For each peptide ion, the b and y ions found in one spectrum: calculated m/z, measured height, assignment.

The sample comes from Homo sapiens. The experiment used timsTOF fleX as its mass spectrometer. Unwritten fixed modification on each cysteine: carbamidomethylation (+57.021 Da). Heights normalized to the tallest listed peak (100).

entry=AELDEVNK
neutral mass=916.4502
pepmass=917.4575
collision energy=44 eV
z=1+
m/z,Intensität,Zuordnung
558.241,100,b5
360.224,87,y3
657.309,78,b6
771.352,48,b7
489.267,44,y4

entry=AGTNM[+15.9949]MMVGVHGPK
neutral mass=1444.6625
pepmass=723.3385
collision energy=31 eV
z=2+
m/z,Intensität,Zuordnung
438.246,100,y4
622.232,78,b6
824.445,70,y8
537.314,66,y5
301.187,59,y3
594.336,56,y6
955.485,56,y9
491.192,49,b5
753.273,43,b7
693.404,25,y7

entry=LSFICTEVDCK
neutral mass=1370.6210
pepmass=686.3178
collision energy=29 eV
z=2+
m/z,Intensität,Zuordnung
911.360,100,y7
348.192,60,b3
650.281,55,y5
1024.444,55,y8
461.276,46,b4
422.170,43,y3
1065.492,43,b9
751.329,40,y6
1171.512,40,y9
950.465,35,b8
621.307,35,b5
851.397,35,b7
1258.544,29,y10
722.354,17,b6
307.143,15,y2

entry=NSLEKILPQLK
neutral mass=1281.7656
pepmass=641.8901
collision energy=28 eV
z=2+
m/z,Intensität,Zuordnung
968.614,100,y8
202.082,86,b2
315.166,79,b3
598.392,73,y5
260.197,58,y2
1023.583,54,b9
1136.667,48,b10

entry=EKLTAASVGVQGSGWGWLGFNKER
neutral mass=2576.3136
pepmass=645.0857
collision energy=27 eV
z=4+
m/z,Intensität,Zuordnung
429.240,100,b9^2
747.368,83,y13^2
718.857,77,y12^2
553.791,60,y9^2
811.397,56,y14^2
571.314,54,b12^2
863.473,53,y7
542.803,49,b11^2
675.341,47,y11^2
1049.553,47,y8
478.774,42,b10^2
693.368,40,y5
525.280,39,y8^2
701.383,38,b7
860.931,37,y15^2
643.341,35,b14^2
1053.529,35,y20^2
750.389,35,y6
472.277,32,b4
956.541,28,b10
800.451,27,b8
857.473,25,b9
546.299,24,y4
543.314,20,b5

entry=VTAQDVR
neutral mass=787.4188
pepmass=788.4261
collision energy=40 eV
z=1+
m/z,Intensität,Zuordnung
274.187,100,y2
389.214,56,y3
689.358,47,y6
517.273,40,y4
614.314,36,b6

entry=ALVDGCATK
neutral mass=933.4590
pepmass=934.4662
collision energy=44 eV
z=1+
m/z,Intensität,Zuordnung
687.313,100,b7
616.276,52,b6
750.345,39,y7
651.277,23,y6
863.429,9,y8

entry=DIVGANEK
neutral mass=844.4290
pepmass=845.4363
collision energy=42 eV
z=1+
m/z,Intensität,Zuordnung
699.331,100,b7
390.198,76,y3
518.257,69,y5
456.245,58,b5
617.325,46,y6

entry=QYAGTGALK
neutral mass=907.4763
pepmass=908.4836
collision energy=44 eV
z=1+
m/z,Intensität,Zuordnung
546.325,100,y6
489.303,70,y5
331.234,53,y3
649.294,48,b7
617.362,43,y7
292.129,33,b2
780.425,33,y8
762.378,9,b8